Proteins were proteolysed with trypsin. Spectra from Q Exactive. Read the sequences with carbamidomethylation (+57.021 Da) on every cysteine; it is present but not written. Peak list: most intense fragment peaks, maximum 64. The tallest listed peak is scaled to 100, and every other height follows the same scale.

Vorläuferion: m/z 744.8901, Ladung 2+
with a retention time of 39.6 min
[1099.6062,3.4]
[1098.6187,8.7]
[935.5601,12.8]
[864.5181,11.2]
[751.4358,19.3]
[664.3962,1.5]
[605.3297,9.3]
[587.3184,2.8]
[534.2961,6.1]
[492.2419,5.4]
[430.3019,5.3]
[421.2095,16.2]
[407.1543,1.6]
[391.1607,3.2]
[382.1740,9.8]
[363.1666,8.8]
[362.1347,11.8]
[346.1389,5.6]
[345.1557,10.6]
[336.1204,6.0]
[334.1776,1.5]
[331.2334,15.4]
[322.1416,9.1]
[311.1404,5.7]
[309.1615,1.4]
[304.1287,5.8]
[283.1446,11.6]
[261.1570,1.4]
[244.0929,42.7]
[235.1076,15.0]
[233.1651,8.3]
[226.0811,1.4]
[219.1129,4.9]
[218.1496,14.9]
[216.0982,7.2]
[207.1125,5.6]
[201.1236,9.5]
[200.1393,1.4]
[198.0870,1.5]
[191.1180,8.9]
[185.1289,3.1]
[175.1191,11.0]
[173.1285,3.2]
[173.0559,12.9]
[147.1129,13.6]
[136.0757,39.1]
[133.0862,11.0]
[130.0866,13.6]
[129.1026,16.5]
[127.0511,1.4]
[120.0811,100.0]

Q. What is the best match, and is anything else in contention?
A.
1) GDAFYAISSFVIAK (very strong, 99%)

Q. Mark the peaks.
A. 147.1129 = y1, 218.1496 = y2, 331.2334 = y3, 430.3019 = y4, 664.3962 = y6, 751.4358 = y7, 864.5181 = y8, 935.5601 = y9, 1098.6187 = y10, 173.0559 = b2, 244.0929 = b3, 391.1607 = b4, 129.1026 = y1-H2O, 130.0866 = y1-NH3, 200.1393 = y2-H2O, 201.1236 = y2-NH3, 226.0811 = b3-H2O, 216.0982 = a3, 363.1666 = a4, 185.1289 = int(AI), 191.1180 = int(AF-CO), 207.1125 = int(YA-CO), 219.1129 = int(AF), 235.1076 = int(YA), 283.1446 = int(FY-CO), 304.1287 = int(SSF-H2O), 311.1404 = int(FY), 322.1416 = int(SSF), 334.1776 = int(SFV), 382.1740 = int(AFY), 421.2095 = int(SSFV), 120.0811 = immonium F, 136.0757 = immonium Y

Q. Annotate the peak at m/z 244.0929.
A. It is b3 at m/z 244.0929: the first 3 residues (GDA), charge 1+.

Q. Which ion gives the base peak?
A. The signal at m/z 120.0811 is annotated immonium F: the immonium ion of phenylalanine.